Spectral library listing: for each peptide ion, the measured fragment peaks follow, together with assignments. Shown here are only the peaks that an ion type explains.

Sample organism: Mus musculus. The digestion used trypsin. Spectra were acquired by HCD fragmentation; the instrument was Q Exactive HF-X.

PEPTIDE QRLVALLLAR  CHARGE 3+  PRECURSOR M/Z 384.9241
(86.097 : 100) [L/I immonium]
(175.118 : 38) [y1]
(229.130 : 11) [y2-NH3]
(246.156 : 37) [y2]
(284.682 : 13) [b5++]
(359.241 : 86) [y3]
(398.250 : 21) [b3]
(472.324 : 79) [y4]
(497.318 : 18) [b4]
(540.361 : 26) [a5]
(551.329 : 11) [b5-NH3]
(568.356 : 86) [b5]
(585.402 : 21) [y5]
(653.442 : 21) [a6]
(681.440 : 49) [b6]
(794.517 : 8) [b7]
How sure: almost certain, 99%

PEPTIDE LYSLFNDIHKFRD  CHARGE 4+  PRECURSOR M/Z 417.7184
(120.081 : 100) [F immonium]
(136.076 : 55) [Y immonium]
(173.129 : 24) [internal SL-CO]
(201.124 : 13) [internal SL]
(202.083 : 2) [internal ND-CO]
(223.108 : 5) [internal YS-CO]
(230.077 : 10) [internal ND]
(233.093 : 3) [internal YS-H2O]
(234.124 : 3) [internal FN-CO]
(249.159 : 33) [a2]
(251.102 : 6) [internal YS]
(251.150 : 4) [internal IH]
(262.119 : 3) [internal FN]
(266.163 : 4) [internal HK]
(277.155 : 24) [b2]
(290.146 : 5) [y2]
(343.164 : 4) [internal NDI]
(346.176 : 31) [b3-H2O]
(351.688 : 25) [y5++]
(364.187 : 24) [b3]
(377.146 : 6) [internal FND]
(408.231 : 10) [y6++]
(413.222 : 3) [parent-H2O++++]
(437.215 : 19) [y3]
(456.736 : 6) [y7-H2O++]
(459.258 : 6) [b4-H2O]
(465.743 : 10) [y7++]
(514.252 : 12) [y8-NH3++]
(522.764 : 23) [y8++]
(548.280 : 3) [y4-NH3]
(565.310 : 28) [y4]
(587.785 : 7) [y9-NH3++]
(596.297 : 19) [y9++]
(644.329 : 3) [y10-NH3++]
(652.843 : 2) [y10++]
(696.352 : 4) [y11++]
(702.366 : 30) [y5]
(815.454 : 7) [y6]
(930.473 : 4) [y7]
(1044.515 : 3) [y8]
How sure: almost certain, 99%

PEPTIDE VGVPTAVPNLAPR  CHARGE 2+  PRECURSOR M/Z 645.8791
(129.103 : 12) [a2]
(157.097 : 8) [b2]
(169.134 : 3) [internal VP-CO]
(171.113 : 12) [internal AV]
(173.092 : 1) [internal TA]
(175.119 : 4) [y1]
(181.098 : 7) [internal PT-H2O]
(197.129 : 4) [internal VP]
(199.108 : 13) [internal PT]
(212.103 : 1) [internal PN]
(252.135 : 15) [internal PTA-H2O]
(254.151 : 2) [internal GVP]
(255.147 : 2) [y2-NH3]
(256.166 : 4) [b3]
(270.145 : 33) [internal PTA]
(272.173 : 5) [y2]
(325.188 : 2) [internal PNL]
(334.198 : 5) [y6++]
(343.208 : 4) [y3]
(369.214 : 22) [internal VPTA]
(396.225 : 2) [internal PNLA]
(497.309 : 2) [a6]
(518.302 : 29) [y10++]
(525.305 : 4) [b6]
(570.336 : 1) [y5]
(667.390 : 100) [y6]
(766.458 : 16) [y7]
(837.496 : 27) [y8]
(938.544 : 17) [y9]
(1017.578 : 2) [y10-H2O]
(1035.596 : 34) [y10]
How sure: almost certain, 99%

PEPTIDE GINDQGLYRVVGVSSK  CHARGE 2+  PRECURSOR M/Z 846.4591
(129.102 : 55) [y1-H2O]
(130.086 : 16) [y1-NH3]
(136.076 : 8) [Y immonium]
(143.118 : 38) [a2]
(147.113 : 36) [y1]
(171.113 : 23) [b2]
(216.136 : 13) [y2-H2O]
(228.135 : 6) [internal IN]
(230.077 : 15) [internal ND]
(234.145 : 46) [y2]
(285.158 : 13) [b3]
(321.177 : 100) [y3]
(400.184 : 17) [b4]
(420.248 : 8) [y4]
(477.267 : 62) [y5]
(509.261 : 8) [b9++]
(576.334 : 16) [y6]
(585.267 : 8) [b6]
(638.358 : 18) [y12-NH3++]
(646.870 : 49) [y12++]
(675.412 : 7) [y7]
(704.386 : 12) [y13++]
(761.405 : 35) [y14++]
(831.509 : 14) [y8]
(837.453 : 18) [parent-H2O++]
(837.949 : 34) [parent-NH3++]
(994.572 : 22) [y9]
(1017.519 : 10) [b9]
(1107.645 : 7) [y10]
(1116.596 : 11) [b10]
(1164.676 : 36) [y11]
(1187.659 : 12) [a11]
(1215.651 : 32) [b11]
(1272.681 : 14) [b12]
(1292.736 : 14) [y12]
(1343.747 : 19) [a13]
(1371.748 : 36) [b13]
(1407.766 : 12) [y13]
(1458.767 : 15) [b14]
(1521.821 : 10) [y14]
(1545.819 : 6) [b15]
How sure: almost certain, 99%